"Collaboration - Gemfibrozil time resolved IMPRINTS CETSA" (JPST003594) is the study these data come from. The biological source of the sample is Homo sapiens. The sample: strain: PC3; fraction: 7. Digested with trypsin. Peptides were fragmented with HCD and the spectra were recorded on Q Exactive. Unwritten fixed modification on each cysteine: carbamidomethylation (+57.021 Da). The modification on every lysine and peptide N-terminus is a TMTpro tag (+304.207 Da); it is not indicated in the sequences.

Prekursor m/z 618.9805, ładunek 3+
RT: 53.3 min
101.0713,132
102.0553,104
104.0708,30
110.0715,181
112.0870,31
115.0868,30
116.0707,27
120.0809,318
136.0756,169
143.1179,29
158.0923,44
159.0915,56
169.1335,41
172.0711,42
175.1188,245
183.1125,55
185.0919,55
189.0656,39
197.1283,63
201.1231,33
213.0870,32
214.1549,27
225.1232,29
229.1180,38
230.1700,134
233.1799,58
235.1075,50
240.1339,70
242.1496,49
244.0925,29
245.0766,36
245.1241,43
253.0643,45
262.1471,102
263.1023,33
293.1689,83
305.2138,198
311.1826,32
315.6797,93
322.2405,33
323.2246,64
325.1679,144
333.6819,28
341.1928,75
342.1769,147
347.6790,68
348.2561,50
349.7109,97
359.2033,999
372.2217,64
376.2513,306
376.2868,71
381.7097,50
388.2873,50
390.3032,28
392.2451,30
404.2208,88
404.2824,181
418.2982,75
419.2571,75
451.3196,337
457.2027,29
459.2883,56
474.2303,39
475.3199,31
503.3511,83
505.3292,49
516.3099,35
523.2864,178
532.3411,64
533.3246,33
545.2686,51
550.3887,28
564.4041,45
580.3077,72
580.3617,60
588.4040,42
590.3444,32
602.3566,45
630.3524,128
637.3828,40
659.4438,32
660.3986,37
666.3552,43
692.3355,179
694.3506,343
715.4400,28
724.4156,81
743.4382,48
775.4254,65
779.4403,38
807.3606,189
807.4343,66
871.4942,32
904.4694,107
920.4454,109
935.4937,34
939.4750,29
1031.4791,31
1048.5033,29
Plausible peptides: {"AM[Oxidation]GNLQIDFADPSR": 0.99}
Molecular formula: C73[13C]7H128N20[15N]2O26S
Precursor mass error: -3.8 ppm
Intensity explained: 54%
Backbone bonds with an ion: 12 of 13
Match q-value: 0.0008
Taxon: Homo sapiens
What each peak is:
- y1, 175.1188
- y3, 359.2033
- y4, 474.2303
- y5, 545.2686
- y6, 692.3355
- y7, 807.3606
- y8, 920.4454
- y9, 1048.5033
- b1, 376.2513
- b2, 523.2864
- b3, 580.3077
- b4, 694.3506
- b5, 807.4343
- b6, 935.4937
- y1-NH3, 158.0923
- y2-NH3, 245.1241
- y3-H2O, 341.1928
- y3-NH3, 342.1769
- y4-NH3, 457.2027
- y9-NH3, 1031.4791
- b2-CH4SO, 459.2883
- b3-CH4SO, 516.3099
- b4-CH4SO, 630.3524
- b5-CH4SO, 743.4382
- b6-CH4SO, 871.4942
- a1, 348.2561
- a4, 666.3552
- a5, 779.4403
- internal GN, 172.0711
- internal PS, 185.0919
- internal ID-CO, 201.1231
- internal DP, 213.0870
- internal LQ-CO, 214.1549
- internal ID, 229.1180
- internal DF-CO, 235.1075
- internal LQ, 242.1496
- internal DF, 263.1023
- imm Q, 101.0713
- imm R-NH3, 112.0870
- imm F, 120.0809
- tag ion, 305.2138